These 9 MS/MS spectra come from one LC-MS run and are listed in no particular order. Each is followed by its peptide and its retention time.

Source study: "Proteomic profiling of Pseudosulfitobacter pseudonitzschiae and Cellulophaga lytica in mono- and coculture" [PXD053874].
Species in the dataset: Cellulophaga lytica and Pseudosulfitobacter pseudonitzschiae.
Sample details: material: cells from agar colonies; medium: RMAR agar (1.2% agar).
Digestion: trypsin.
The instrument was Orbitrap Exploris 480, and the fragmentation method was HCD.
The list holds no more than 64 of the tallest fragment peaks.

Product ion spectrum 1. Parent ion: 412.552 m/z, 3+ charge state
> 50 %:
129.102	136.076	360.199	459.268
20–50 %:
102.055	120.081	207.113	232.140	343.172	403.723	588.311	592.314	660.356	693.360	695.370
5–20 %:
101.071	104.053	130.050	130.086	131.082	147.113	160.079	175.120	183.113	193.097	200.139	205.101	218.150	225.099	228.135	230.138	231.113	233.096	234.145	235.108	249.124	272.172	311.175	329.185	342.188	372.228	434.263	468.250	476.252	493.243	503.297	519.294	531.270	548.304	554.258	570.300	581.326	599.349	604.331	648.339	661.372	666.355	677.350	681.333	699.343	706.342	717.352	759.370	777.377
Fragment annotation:
  175.120 y1 +R
  232.140 y2 +G
  360.199 y3 +Q
  459.268 y4 +V
  230.138 y4^2
  588.311 y5 +E
  717.352 y6 +E
  200.139 b2 +AK
  372.228 b4 +AT
  519.294 b5 +F
  648.339 b6 +E
  777.377 b7 +E
  531.270 b10^2 +VQG
  342.188 y3-H2O
  343.172 y3-NH3
  570.300 y5-H2O
  699.343 y6-H2O
  183.113 b2-NH3
  759.370 b7-H2O
  101.071 imm. Q
  102.055 imm. E
  120.081 imm. F
Proposed sequence: AKATFEEVQGR
Est. probability: 0.98
Elution time: 12.9 minutes

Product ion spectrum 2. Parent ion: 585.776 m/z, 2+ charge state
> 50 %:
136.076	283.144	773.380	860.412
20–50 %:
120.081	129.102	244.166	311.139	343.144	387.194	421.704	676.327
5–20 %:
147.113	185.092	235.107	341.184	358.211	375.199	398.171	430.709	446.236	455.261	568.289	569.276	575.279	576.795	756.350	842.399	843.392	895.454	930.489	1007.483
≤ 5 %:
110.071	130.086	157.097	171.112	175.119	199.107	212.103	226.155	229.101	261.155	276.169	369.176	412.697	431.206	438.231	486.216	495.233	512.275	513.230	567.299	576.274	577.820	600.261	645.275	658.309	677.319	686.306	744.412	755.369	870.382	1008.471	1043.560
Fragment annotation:
  147.113 y1 +K
  261.155 y3 +GG
  375.199 y4 +N
  446.236 y5 +A
  575.279 y6 +E
  676.327 y7 +T
  773.380 y8 +P
  387.194 y8^2
  860.412 y9 +S
  430.709 y9^2
  1007.483 y10 +F
  311.139 b2 +YF
  398.171 b3 +S
  129.102 y1-H2O
  130.086 y1-NH3
  755.369 y8-H2O
  756.350 y8-NH3
  842.399 y9-H2O
  843.392 y9-NH3
  421.704 y9-H2O^2
  283.144 a2
  157.097 internal SP-CO
  171.112 internal PT-CO
  185.092 internal SP
  199.107 internal PT
  235.107 internal FS
  513.230 internal PTEAN
  120.081 imm. F
  136.076 imm. Y
Proposed sequence: YFSPTEANGGK
Est. probability: 0.99
Elution time: 16.4 minutes

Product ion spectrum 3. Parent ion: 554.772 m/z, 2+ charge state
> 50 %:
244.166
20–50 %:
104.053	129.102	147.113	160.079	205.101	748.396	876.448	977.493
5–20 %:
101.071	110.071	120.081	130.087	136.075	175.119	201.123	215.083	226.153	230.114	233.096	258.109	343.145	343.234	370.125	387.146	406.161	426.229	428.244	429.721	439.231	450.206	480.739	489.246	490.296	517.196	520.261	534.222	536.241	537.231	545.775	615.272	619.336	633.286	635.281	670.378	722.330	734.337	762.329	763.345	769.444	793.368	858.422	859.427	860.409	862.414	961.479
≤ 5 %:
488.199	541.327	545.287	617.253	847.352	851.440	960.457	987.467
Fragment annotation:
  147.113 y1 +K
  244.166 y2 +P
  343.234 y3 +V
  490.296 y4 +F
  748.396 y6 +EE
  876.448 y7 +Q
  977.493 y8 +T
  489.246 y8^2
  233.096 b2 +MT
  129.102 y1-H2O
  130.087 y1-NH3
  226.153 y2-H2O
  859.427 y7-NH3
  429.721 y7-H2O^2
  960.457 y8-NH3
  480.739 y8-NH3^2
  215.083 b2-H2O
  343.145 b3-H2O
  205.101 a2
  230.114 internal TQ
  258.109 internal QE
  406.161 internal EEF
  488.199 internal TQEE
  534.222 internal QEEF
  101.071 imm. Q
  104.053 imm. M
  120.081 imm. F
Proposed sequence: MTQEEFVPK
Est. probability: 0.99
Elution time: 21.2 minutes

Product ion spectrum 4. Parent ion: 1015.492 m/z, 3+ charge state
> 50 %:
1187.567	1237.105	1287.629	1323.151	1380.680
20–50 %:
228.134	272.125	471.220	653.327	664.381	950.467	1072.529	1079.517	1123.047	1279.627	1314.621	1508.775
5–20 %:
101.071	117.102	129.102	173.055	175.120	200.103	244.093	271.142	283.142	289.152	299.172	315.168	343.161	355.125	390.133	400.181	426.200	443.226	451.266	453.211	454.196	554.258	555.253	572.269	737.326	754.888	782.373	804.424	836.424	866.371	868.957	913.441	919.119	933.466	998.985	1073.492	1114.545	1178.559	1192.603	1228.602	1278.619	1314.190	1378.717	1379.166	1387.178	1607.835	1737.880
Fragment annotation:
  175.120 y1 +R
  451.266 y3 +YL
  664.381 y5 +NV
  836.424 y7 +GD
  950.467 y8 +N
  1079.517 y9 +E
  1192.603 y10 +L
  1279.627 y11 +S
  1380.680 y12 +T
  1508.775 y13 +K
  754.888 y13^2
  1607.835 y14 +V
  804.424 y14^2
  868.957 y15^2 +E
  933.466 y16^2 +E
  998.985 y17^2 +M
  1072.529 y18^2 +F
  1123.047 y19^2 +T
  1187.567 y20^2 +E
  1237.105 y21^2 +V
  1287.629 y22^2 +T
  1323.151 y23^2 +A
  1387.178 y24^2 +Q
  173.055 b2 +GD
  272.125 b3 +V
  400.181 b4 +Q
  471.220 b5 +A
  572.269 b6 +T
  1114.545 y19-NH3^2
  1178.559 y20-H2O^2
  1228.602 y21-NH3^2
  1278.619 y22-H2O^2
  1314.621 y23-NH3^2
  453.211 b5-H2O
  454.196 b5-NH3
  554.258 b6-H2O
  653.327 b7-H2O
  782.373 b8-H2O
  443.226 a5
  200.103 internal QA
  228.134 internal VQ
  244.093 internal EN
  299.172 internal VQA
  343.161 internal DVQ
  390.133 internal MEE
  101.071 imm. Q
Proposed sequence: GDVQATVETFMEEVKTSLENGDNVYLR
Est. probability: 0.99
Elution time: 56.4 minutes

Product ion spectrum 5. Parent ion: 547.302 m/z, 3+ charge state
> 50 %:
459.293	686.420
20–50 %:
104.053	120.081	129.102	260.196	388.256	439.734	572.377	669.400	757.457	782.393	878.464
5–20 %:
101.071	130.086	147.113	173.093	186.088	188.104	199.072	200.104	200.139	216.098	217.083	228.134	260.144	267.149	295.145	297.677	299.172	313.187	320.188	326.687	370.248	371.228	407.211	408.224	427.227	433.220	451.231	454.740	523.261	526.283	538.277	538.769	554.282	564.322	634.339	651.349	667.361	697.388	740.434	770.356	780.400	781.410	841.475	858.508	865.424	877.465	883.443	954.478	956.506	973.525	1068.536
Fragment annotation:
  147.113 y1 +K
  260.196 y2 +I
  388.256 y3 +Q
  459.293 y4 +A
  572.377 y5 +L
  686.420 y6 +N
  757.457 y7 +A
  858.508 y8 +T
  973.525 y9 +D
  260.144 b2 +MK
  407.211 b3 +F
  554.282 b4 +F
  667.361 b5 +I
  782.393 b6 +D
  883.443 b7 +T
  954.478 b8 +A
  1068.536 b9 +N
  129.102 y1-H2O
  130.086 y1-NH3
  370.248 y3-H2O
  371.228 y3-NH3
  669.400 y6-NH3
  740.434 y7-NH3
  841.475 y8-NH3
  956.506 y9-NH3
  865.424 b7-H2O
  433.220 b7-H2O^2
  526.283 a4
  173.093 internal TA
  186.088 internal AN
  199.072 internal DT-H2O
  200.104 internal AQ
  200.139 internal NL-CO
  217.083 internal DT
  228.134 internal NL
  267.149 internal FF-CO
  295.145 internal FF
  299.172 internal ANL
  313.187 internal LAQ
  427.227 internal NLAQ
  101.071 imm. Q
  104.053 imm. M
  120.081 imm. F
Proposed sequence: MKFFIDTANLAQIK
Est. probability: 0.99
Elution time: 36.1 minutes

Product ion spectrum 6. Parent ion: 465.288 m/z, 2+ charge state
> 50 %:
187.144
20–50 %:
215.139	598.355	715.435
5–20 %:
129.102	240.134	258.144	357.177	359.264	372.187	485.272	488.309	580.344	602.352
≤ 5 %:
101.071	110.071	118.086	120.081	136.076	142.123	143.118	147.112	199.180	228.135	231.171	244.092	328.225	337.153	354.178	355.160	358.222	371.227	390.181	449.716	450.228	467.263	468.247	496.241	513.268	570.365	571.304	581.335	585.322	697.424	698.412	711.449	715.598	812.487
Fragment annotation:
  118.086 y1 +V
  231.171 y2 +L
  359.264 y3 +K
  488.309 y4 +E
  602.352 y5 +N
  715.435 y6 +I
  358.222 y6^2
  215.139 b2 +TI
  328.225 b3 +I
  571.304 b5 +NE
  812.487 b7 +KL
  585.322 y5-NH3
  697.424 y6-H2O
  698.412 y6-NH3
  187.144 a2
  228.135 internal IN
  240.134 internal EK-H2O
  244.092 internal NE
  258.144 internal EK
  354.178 internal NEK-H2O
  357.177 internal INE
  371.227 internal EKL
  372.187 internal NEK
  485.272 internal INEK
Proposed sequence: TIINEKLV
Est. probability: 0.99
Elution time: 26.6 minutes

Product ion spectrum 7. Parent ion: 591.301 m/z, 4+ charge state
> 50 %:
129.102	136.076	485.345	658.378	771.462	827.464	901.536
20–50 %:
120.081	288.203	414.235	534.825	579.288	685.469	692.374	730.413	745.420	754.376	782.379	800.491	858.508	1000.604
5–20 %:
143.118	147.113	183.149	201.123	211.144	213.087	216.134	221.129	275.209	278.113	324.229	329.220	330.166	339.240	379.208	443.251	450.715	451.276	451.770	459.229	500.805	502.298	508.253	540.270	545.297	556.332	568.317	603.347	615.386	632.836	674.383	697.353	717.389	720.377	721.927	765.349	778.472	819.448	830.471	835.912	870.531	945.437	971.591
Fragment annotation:
  720.377 y6
  819.448 y7 +V
  568.317 y10^2 +STK
  632.836 y11^2 +E
  697.353 y12^2 +E
  754.376 y13^2 +N
  835.912 y14^2 +Y
  379.208 b4
  508.253 b5 +E
  579.288 b6 +A
  692.374 b7 +I
  120.081 imm. F
  136.076 imm. Y
Proposed sequence: HGIAEAIYNEESTKVNNIGFR
Est. probability: 0.99
Another precursor seems to contribute: SKLSELIVTDSIPLKK (3+), giving y1 147.113, b2 216.134, y2 275.209, b3 329.220, y4 485.345, b6 658.378, b7 771.462, y7 800.491, b8 870.531, y8 901.536, y9 1000.604
Elution time: 29.8 minutes

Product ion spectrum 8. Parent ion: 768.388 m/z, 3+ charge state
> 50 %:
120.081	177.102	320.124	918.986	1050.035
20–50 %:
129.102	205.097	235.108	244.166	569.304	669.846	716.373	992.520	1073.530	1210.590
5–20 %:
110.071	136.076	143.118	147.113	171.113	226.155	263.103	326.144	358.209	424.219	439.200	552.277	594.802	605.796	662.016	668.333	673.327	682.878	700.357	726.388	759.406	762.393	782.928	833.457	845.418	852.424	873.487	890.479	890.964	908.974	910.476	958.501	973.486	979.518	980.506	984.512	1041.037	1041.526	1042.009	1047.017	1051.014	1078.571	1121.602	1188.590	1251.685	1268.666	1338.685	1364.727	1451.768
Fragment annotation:
  147.113 y1 +K
  244.166 y2 +P
  358.209 y3 +N
  569.304 y5 +PN
  716.373 y6 +F
  845.418 y7 +E
  958.501 y8 +L
  1073.530 y9 +D
  1210.590 y10 +H
  605.796 y10^2
  1338.685 y11 +K
  669.846 y11^2
  1451.768 y12 +I
  726.388 y12^2
  782.928 y13^2 +L
  833.457 y14^2 +T
  890.479 y15^2 +N
  918.986 y16^2 +G
  992.520 y17^2 +F
  662.016 y17^3
  1050.035 y18^2 +D
  700.357 y18^3
  205.097 b2 +GF
  320.124 b3 +D
  673.327 b12^2
  973.486 b17^2
  129.102 y1-H2O
  226.155 y2-H2O
  552.277 y5-NH3
  910.476 y16-NH3^2
  1041.037 y18-H2O^2
  1041.526 y18-NH3^2
  177.102 a2
  762.393 p-H2O^3
  235.108 internal FD-CO
  263.103 internal FD
  110.071 imm. H
  120.081 imm. F
Proposed sequence: GFDFGNTLIKHDLEFPNNPK
Est. probability: 0.99
Elution time: 34.7 minutes

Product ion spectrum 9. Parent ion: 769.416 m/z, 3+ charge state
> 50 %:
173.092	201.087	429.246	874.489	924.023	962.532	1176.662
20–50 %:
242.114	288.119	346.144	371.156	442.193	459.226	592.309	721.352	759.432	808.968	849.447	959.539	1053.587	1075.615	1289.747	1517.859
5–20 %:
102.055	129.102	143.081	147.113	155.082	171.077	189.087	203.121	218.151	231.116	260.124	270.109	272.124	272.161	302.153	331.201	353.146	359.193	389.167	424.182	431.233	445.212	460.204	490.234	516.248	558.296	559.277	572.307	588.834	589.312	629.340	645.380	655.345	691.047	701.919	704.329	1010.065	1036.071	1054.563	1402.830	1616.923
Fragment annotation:
  147.113 y1 +K
  218.151 y2 +A
  429.246 y4 +PN
  592.309 y5 +Y
  721.352 y6 +E
  849.447 y7 +K
  962.532 y8 +L
  1075.615 y9 +I
  1176.662 y10 +T
  588.834 y10^2
  1289.747 y11 +I
  645.380 y11^2
  1402.830 y12 +I
  701.919 y12^2
  1517.859 y13 +D
  759.432 y13^2
  1616.923 y14 +V
  808.968 y14^2
  874.489 y15^2 +M
  924.023 y16^2 +V
  959.539 y17^2 +A
  1010.065 y18^2 +T
  1053.587 y19^2 +S
  201.087 b2 +AE
  288.119 b3 +S
  389.167 b4 +T
  460.204 b5 +A
  559.277 b6 +V
  129.102 y1-H2O
  704.329 y6-NH3
  270.109 b3-H2O
  371.156 b4-H2O
  442.193 b5-H2O
  173.092 a2
  260.124 a3
  171.077 internal ST-H2O
  189.087 internal ST
  203.121 internal VM-CO
  231.116 internal VM
  272.161 internal TAV
  302.153 internal AVM
  346.144 internal MVD
  359.193 internal STAV
  445.212 internal VMVD
  459.226 internal MVDI
  102.055 imm. E
Proposed sequence: AESTAVMVDIITILKEYPNAK
Est. probability: 0.99
Elution time: 51.5 minutes